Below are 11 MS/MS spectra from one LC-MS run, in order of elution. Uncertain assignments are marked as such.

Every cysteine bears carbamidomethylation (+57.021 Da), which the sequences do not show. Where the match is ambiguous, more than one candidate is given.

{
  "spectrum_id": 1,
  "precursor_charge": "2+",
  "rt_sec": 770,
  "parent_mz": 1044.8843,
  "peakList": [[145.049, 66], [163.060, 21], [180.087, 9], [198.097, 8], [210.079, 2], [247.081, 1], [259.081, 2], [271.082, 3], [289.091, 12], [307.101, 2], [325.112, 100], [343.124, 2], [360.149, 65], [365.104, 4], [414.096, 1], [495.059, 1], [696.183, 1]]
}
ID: unidentified

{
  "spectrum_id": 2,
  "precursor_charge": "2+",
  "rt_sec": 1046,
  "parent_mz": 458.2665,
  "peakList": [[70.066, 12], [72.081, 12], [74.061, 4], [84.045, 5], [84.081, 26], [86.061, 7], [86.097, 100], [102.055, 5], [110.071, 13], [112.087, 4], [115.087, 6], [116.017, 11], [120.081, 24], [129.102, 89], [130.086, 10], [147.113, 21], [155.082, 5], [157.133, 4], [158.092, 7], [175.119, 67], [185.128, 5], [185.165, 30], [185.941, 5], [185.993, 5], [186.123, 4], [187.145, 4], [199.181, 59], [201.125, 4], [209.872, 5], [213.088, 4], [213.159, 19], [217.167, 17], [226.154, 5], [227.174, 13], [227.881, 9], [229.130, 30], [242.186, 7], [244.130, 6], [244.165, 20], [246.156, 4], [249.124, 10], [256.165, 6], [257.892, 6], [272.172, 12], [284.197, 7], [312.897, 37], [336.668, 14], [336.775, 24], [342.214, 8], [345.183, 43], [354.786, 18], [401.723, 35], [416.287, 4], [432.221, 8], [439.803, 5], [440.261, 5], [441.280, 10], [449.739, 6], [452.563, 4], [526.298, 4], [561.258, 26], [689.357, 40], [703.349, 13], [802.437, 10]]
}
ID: not identified

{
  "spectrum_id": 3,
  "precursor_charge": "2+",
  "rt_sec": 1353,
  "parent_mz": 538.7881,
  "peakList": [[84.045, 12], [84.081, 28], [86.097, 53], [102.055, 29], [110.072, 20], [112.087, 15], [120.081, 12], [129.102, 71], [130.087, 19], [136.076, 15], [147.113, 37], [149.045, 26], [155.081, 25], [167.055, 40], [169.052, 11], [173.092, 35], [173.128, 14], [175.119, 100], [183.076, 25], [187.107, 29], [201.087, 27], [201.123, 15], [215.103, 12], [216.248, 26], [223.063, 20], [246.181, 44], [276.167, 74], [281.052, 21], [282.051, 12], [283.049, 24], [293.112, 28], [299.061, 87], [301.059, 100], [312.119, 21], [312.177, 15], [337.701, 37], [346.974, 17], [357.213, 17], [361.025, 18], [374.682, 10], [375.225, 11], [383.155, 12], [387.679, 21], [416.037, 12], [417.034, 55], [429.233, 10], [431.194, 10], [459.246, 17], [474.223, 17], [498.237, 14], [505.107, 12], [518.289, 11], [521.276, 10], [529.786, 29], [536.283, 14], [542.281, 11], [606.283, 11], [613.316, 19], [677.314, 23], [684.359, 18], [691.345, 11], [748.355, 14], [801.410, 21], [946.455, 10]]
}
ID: LSSDRLETR
Assignment confidence: more likely than not
What each peak is: 84.05 [Imm-E-H2O], 86.10 [Imm-L/I], 102.06 [Imm-E], 112.09 [Imm-R-NH3], 173.13 [a2], 175.12 [y1], 201.12 [b2], 276.17 [y2], 337.70 [y5 2+], 518.29 [y4], 529.79 [p-H2O 2+], 801.41 [b7], 946.46 [y8-NH3]
Probable co-eluting peptide: EAEAAM(+15.99)FHR (2+), giving 201.09 [b2], 312.18 [y2], 459.25 [y3], 606.28 [y4], 677.31 [y5], 748.36 [y6]

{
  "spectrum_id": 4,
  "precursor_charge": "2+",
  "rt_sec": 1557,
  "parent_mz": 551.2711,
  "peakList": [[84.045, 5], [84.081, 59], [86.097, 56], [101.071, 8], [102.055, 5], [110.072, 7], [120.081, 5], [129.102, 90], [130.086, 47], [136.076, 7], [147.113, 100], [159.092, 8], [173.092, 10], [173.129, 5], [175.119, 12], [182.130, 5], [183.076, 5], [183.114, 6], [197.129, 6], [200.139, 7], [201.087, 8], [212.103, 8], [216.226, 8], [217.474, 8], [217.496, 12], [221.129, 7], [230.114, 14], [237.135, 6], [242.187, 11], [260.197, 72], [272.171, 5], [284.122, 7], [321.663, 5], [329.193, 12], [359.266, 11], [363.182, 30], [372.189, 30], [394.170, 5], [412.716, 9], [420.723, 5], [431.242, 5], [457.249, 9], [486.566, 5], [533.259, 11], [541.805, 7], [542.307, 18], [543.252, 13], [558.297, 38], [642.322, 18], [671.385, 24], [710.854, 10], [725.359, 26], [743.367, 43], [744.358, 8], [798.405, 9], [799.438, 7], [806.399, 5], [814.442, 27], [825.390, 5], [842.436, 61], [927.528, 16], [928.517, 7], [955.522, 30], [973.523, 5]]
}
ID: no peptide assigned

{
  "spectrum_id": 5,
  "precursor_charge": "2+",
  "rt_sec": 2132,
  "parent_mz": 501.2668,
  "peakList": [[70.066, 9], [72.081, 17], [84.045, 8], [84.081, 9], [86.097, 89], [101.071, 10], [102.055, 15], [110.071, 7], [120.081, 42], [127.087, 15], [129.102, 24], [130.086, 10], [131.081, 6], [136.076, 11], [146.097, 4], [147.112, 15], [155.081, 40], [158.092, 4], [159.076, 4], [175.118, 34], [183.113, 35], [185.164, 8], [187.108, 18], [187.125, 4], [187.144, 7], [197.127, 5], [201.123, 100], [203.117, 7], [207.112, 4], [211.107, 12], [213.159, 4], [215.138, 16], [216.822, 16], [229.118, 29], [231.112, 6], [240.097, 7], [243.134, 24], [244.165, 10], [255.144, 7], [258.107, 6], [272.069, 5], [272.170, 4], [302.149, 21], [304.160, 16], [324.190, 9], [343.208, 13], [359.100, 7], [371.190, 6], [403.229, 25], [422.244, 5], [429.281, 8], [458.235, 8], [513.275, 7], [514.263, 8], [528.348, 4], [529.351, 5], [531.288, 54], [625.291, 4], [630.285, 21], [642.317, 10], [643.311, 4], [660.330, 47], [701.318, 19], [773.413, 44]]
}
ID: EVLEQVER
Assignment confidence: highly likely
Calculated monoisotopic mass: 1000.5189 Da | Share of listed intensity explained: 58%
What each peak is: 72.08 [Imm-V], 84.05 [Imm-E-H2O], 86.10 [Imm-L/I], 101.07 [Imm-Q], 102.06 [a1], 158.09 [y1-NH3], 175.12 [y1], 185.16 [int(VL-CO)], 201.12 [a2], 211.11 [b2-H2O], 213.16 [int(VL)], 215.14 [int(LE-CO)], 229.12 [b2], 240.10 [int(EQ-H2O)], 243.13 [int(LE)], 258.11 [int(EQ)], 304.16 [y2], 324.19 [b3-H2O], 371.19 [int(LEQ)], 403.23 [y3], 513.28 [y4-H2O], 514.26 [y4-NH3], 531.29 [y4], 642.32 [y5-H2O], 660.33 [y5], 773.41 [y6]

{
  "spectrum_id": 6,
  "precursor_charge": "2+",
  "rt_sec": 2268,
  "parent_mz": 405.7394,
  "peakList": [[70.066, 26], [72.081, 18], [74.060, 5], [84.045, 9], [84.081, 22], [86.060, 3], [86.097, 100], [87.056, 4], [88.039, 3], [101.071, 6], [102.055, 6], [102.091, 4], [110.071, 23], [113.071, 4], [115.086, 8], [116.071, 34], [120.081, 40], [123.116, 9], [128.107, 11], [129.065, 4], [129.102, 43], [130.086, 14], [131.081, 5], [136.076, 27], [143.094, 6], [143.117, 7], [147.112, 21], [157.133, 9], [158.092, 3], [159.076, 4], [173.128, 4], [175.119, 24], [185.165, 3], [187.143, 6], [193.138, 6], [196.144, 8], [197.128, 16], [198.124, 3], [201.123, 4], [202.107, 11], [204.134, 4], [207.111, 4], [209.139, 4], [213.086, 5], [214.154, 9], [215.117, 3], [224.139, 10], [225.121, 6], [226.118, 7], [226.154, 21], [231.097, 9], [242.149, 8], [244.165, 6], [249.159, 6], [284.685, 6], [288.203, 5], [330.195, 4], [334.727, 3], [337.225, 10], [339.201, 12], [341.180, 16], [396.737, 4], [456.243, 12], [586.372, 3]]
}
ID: QLLPKDP
Assignment confidence: about even
What each peak is: 70.07 [Imm-P], 84.05 [Imm-Q-NH3], 84.08 [Imm-K-NH3], 86.10 [Imm-L/I], 88.04 [Imm-D], 101.07 [a1], 116.07 [y1], 213.09 [y2-H2O], 214.15 [a2], 224.14 [b2-H2O], 225.12 [b2-NH3], 231.10 [y2], 242.15 [b2], 337.23 [b3-H2O], 339.20 [b6-H2O 2+], 341.18 [y3-H2O], 396.74 [p-H2O 2+], 456.24 [y4]

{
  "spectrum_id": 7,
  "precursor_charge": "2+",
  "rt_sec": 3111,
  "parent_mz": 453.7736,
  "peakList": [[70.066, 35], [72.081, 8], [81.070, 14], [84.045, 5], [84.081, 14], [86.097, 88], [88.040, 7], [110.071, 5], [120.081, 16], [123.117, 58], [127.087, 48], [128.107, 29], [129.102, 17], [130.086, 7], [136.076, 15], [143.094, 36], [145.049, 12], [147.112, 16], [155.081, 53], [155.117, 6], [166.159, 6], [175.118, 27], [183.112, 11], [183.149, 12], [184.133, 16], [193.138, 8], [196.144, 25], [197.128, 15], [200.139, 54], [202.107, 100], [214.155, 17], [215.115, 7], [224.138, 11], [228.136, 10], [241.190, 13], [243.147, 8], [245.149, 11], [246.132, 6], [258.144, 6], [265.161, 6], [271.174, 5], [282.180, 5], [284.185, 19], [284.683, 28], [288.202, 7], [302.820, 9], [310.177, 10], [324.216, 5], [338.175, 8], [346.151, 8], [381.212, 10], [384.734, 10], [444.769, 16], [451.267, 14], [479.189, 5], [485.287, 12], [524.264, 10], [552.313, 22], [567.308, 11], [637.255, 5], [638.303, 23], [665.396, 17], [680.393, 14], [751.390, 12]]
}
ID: QLLTYIR
Assignment confidence: highly likely
Calculated monoisotopic mass: 905.5335 Da | Share of listed intensity explained: 21% | Taxon: Mus musculus
What each peak is: 84.05 [Imm-Q-NH3], 86.10 [Imm-L/I], 136.08 [Imm-Y], 175.12 [y1], 214.16 [a2], 224.14 [b2-H2O], 271.17 [y2-NH3], 288.20 [y2], 444.77 [p-H2O 2+], 451.27 [y3], 552.31 [y4], 665.40 [y5]

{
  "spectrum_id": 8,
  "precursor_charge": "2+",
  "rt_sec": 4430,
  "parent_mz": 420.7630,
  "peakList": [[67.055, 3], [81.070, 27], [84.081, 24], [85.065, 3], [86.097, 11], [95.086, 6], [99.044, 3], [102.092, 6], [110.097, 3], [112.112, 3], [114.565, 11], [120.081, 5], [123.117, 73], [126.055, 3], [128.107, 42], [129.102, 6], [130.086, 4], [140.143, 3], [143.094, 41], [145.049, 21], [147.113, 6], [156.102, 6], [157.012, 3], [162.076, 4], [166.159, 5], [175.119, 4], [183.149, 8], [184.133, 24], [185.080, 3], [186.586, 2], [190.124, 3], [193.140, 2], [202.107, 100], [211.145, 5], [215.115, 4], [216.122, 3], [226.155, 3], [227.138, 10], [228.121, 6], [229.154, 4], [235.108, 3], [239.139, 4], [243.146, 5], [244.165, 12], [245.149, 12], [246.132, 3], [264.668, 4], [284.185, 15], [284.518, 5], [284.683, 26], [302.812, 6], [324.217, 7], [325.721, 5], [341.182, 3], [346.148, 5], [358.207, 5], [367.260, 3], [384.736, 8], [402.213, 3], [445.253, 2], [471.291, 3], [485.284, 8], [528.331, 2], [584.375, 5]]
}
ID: no reliable match

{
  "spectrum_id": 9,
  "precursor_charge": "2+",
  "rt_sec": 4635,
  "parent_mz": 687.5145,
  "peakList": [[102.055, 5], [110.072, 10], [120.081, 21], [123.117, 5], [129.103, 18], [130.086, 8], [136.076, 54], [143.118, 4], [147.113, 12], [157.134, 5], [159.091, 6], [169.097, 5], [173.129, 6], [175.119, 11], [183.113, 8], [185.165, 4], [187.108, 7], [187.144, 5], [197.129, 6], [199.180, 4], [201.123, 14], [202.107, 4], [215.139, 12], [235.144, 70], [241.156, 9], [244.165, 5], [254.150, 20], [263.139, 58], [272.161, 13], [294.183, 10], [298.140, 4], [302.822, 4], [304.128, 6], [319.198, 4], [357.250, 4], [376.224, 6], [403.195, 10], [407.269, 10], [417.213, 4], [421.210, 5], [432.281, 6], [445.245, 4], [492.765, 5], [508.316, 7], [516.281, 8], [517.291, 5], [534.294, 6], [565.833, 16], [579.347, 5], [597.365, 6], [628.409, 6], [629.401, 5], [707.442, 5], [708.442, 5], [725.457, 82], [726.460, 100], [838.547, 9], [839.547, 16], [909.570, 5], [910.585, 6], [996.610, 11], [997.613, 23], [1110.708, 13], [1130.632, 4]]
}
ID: unidentified
Seems to contain ions of: YVISAIPPVLTAK (2+), giving 147.11 [y1], 263.14 [b2], 319.20 [y3], 376.22 [b3], 432.28 [y4], 534.29 [b5], 725.46 [y7], 996.61 [y10]

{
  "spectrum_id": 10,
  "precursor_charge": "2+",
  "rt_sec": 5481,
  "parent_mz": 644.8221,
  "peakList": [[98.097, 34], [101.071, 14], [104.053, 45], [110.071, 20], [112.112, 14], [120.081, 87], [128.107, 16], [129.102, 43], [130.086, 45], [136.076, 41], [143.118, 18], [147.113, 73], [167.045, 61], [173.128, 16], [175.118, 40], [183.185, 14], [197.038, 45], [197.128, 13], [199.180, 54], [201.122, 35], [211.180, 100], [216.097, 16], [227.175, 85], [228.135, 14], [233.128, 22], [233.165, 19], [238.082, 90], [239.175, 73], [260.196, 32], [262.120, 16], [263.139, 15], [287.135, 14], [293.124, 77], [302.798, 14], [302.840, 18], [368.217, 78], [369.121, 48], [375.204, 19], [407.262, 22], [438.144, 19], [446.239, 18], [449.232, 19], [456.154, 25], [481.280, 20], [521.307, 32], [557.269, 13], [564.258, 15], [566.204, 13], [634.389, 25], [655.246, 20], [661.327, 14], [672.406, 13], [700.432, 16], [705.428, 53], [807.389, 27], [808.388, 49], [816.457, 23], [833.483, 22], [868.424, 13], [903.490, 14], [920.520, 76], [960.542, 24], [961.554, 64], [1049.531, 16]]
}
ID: no confident match

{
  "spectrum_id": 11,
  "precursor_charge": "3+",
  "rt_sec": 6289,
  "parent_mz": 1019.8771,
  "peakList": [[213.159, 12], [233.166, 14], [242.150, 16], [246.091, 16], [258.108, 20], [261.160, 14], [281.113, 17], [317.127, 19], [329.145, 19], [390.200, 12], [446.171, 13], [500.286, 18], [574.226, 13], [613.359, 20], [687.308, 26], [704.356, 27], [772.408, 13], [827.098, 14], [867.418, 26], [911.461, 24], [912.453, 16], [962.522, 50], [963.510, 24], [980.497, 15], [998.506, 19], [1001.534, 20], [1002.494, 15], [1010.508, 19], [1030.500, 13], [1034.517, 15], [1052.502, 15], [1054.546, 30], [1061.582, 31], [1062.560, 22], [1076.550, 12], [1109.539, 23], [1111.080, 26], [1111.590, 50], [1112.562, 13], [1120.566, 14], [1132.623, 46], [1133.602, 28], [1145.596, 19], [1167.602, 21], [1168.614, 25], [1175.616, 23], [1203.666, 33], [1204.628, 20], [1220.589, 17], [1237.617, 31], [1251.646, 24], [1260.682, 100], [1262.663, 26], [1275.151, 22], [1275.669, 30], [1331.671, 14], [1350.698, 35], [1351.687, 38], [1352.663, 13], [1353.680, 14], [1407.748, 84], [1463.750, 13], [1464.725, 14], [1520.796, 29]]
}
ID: no confident match

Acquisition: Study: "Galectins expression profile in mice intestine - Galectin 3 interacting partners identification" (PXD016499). In terms of species, the sample is from Mus musculus. Conditions of this sample: strain: C57BL/6; material: jejunum enterocytes. Proteins were subjected to digestion with trypsin. Fragmentation used: HCD.